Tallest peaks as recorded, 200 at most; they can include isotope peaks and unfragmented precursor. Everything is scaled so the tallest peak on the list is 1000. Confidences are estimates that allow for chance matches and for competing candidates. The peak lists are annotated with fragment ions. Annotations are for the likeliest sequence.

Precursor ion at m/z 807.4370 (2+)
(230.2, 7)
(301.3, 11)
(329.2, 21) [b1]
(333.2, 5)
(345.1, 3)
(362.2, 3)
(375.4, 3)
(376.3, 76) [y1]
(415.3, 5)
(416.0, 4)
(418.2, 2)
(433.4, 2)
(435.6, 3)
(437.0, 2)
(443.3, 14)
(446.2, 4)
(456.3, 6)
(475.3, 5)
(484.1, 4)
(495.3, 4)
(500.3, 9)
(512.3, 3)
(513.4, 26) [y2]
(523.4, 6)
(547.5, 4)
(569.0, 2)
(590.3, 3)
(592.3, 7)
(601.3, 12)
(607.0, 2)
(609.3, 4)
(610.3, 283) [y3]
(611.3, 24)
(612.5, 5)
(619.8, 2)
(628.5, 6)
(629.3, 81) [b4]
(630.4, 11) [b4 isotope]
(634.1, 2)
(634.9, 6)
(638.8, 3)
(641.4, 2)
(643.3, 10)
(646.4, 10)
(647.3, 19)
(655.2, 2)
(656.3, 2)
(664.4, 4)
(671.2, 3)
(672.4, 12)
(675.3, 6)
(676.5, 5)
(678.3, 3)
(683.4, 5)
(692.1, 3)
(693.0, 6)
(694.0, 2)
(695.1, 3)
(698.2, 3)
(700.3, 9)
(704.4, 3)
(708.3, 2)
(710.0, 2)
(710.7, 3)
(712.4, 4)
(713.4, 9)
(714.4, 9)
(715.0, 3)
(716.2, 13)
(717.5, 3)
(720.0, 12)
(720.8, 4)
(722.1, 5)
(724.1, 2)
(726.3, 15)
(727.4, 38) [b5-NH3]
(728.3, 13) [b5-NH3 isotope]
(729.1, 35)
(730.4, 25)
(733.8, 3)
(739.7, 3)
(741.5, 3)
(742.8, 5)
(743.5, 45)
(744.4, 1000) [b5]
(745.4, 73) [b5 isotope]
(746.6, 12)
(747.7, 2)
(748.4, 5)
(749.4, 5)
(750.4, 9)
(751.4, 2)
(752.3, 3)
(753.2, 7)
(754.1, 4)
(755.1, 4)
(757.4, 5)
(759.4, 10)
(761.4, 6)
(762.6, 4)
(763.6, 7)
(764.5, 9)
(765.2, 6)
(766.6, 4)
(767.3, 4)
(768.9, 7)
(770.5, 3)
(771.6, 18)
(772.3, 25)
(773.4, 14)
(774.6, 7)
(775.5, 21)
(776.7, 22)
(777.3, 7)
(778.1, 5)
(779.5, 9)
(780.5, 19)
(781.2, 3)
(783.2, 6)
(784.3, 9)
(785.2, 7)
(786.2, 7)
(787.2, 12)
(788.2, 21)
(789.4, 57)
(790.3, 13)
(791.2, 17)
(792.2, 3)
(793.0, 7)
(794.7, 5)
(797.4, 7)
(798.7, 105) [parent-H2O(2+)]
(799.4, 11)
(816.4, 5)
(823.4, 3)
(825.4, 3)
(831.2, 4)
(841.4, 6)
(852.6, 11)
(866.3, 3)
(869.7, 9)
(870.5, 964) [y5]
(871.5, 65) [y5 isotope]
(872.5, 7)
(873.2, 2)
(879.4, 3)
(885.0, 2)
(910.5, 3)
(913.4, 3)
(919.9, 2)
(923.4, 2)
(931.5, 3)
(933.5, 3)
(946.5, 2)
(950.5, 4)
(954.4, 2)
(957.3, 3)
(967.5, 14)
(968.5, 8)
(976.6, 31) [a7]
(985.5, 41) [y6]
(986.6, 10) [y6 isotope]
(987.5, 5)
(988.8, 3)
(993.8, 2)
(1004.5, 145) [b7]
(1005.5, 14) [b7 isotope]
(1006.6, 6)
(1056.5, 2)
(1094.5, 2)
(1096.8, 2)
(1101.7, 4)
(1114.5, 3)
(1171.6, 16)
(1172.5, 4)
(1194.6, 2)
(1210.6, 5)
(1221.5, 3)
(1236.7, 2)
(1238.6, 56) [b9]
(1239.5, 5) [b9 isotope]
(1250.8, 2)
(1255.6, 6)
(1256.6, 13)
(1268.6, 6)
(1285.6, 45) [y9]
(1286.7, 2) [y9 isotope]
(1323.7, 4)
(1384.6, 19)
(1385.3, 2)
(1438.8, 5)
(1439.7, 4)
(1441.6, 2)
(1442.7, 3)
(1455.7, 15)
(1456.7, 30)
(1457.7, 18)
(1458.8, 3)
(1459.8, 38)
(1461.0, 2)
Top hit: (tmt)-VNGEDPYPHK(tmt) (prob. 99%)
Modified residues: a TMT 6/10/11-plex tag on the N-terminus and a TMT 6/10/11-plex tag on K10 | Molecular formula: C67[13C]8H114N16[15N]2O21 | Matched intensity: 71% | Backbone bonds with an ion: 6 of 9 | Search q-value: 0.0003 | Protein match: Lysine--tRNA ligase (KARS1, Q15046) | Species: Homo sapiens | Precursor neutral mass: 1612.859 Da

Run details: Taxonomy: Homo sapiens. Sample details: fraction: 18. Digestion of the proteins employed trypsin. Setup: Orbitrap Fusion Lumos, CID. MS2 resolution: low (0.5 m/z tolerance).